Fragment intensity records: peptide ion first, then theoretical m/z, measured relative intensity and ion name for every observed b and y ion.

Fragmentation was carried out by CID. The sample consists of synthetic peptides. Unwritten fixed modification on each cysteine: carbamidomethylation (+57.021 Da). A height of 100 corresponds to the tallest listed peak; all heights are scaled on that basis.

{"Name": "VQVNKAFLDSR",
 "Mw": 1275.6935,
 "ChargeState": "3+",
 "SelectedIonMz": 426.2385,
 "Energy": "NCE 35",
 "masses": [228.134, 245.635, 262.151, 319.169, 320.692, 327.203, 354.687, 377.178, 394.227, 441.246, 450.769, 475.756, 490.262, 508.282, 525.291, 569.341, 589.320, 637.330, 640.378, 708.367, 787.446],
 "heights": [28, 5, 20, 3, 2, 2, 2, 13, 8, 2, 1, 13, 11, 6, 100, 1, 18, 5, 5, 1, 3],
 "label": ["b2", "y4^2", "y2", "y5^2", "b6^2", "b3", "y6^2", "y3", "b7^2", "b4", "b8^2", "y8^2", "y4", "b9^2", "y9^2", "b5", "y10^2", "y5", "b6", "y6", "b7"]}

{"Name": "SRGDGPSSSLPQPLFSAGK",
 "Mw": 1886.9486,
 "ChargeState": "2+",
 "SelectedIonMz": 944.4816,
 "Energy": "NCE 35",
 "masses": [275.171, 362.203, 416.189, 472.725, 473.210, 509.272, 521.252, 585.281, 616.338, 622.356, 633.807, 657.295, 690.349, 708.380, 719.409, 744.327, 763.884, 807.400, 822.915, 831.359, 842.918, 847.467, 871.429, 900.966, 1041.496, 1057.604, 1144.636, 1169.555, 1231.668, 1266.607, 1379.691, 1415.753, 1472.774, 1526.760, 1613.792, 1644.823, 1684.829, 1741.850],
 "heights": [2, 12, 36, 1, 2, 15, 6, 1, 1, 2, 3, 3, 4, 1, 100, 5, 4, 3, 2, 20, 3, 2, 5, 11, 4, 7, 5, 75, 4, 2, 20, 3, 42, 21, 6, 3, 9, 3],
 "label": ["y3", "y4", "b4", "b10^2", "b5", "y5", "b11^2", "b12^2", "y12^2", "y6", "b13^2", "b7", "b14^2", "y14^2", "y7", "b8", "b15^2", "b16^2", "y17^2", "b9", "b17^2", "y8", "b18^2", "y18^2", "b11", "y10", "y11", "b12", "y12", "b13", "b14", "y14", "y15", "b15", "b16", "y17", "b17", "b18"]}

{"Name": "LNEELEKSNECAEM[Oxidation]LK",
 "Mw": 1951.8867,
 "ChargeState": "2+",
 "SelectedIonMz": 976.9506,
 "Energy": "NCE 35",
 "masses": [407.232, 486.219, 536.275, 599.304, 728.346, 734.345, 767.343, 798.866, 847.356, 856.441, 863.387, 896.385, 920.409, 943.473, 1010.428, 1057.516, 1097.460, 1186.559, 1225.555, 1346.589, 1354.598, 1417.626, 1467.682, 1546.669],
 "heights": [13, 13, 7, 13, 27, 7, 33, 20, 7, 13, 27, 13, 13, 20, 33, 13, 100, 27, 60, 7, 40, 13, 13, 20],
 "label": ["y3", "b4", "y4", "b5", "b6", "y12^2", "y6", "y13^2", "b14^2", "b7", "y14^2", "y7", "y15^2", "b8", "y8", "b9", "y9", "b10", "y10", "b11", "y11", "b12", "y12", "b13"]}

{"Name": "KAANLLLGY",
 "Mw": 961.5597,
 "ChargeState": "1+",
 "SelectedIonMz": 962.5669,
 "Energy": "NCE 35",
 "masses": [385.219, 465.271, 498.303, 578.355, 611.388, 692.398, 724.472, 763.435, 781.493, 834.472],
 "heights": [4, 2, 13, 2, 37, 3, 100, 15, 73, 2],
 "label": ["b4", "y4", "b5", "y5", "b6", "y6", "b7", "y7", "b8", "y8"]}

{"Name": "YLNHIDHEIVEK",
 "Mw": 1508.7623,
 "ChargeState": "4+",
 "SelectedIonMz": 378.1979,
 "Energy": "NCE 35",
 "masses": [147.113, 264.632, 276.155, 277.155, 298.480, 309.179, 321.174, 328.178, 341.495, 411.879, 435.222, 447.217, 449.574, 455.226, 488.308, 491.764, 511.738, 528.257, 560.293, 568.280, 617.350],
 "heights": [8, 2, 4, 5, 2, 2, 1, 2, 4, 76, 7, 9, 100, 2, 5, 4, 10, 2, 6, 6, 6],
 "label": ["y1", "b4^2", "y2", "b2", "b7^3", "y5^2", "b5^2", "y8^3", "b8^3", "y10^3", "y7^2", "b7^2", "y11^3", "b11^3", "y4", "y8^2", "b8^2", "b4", "y9^2", "b9^2", "y5"]}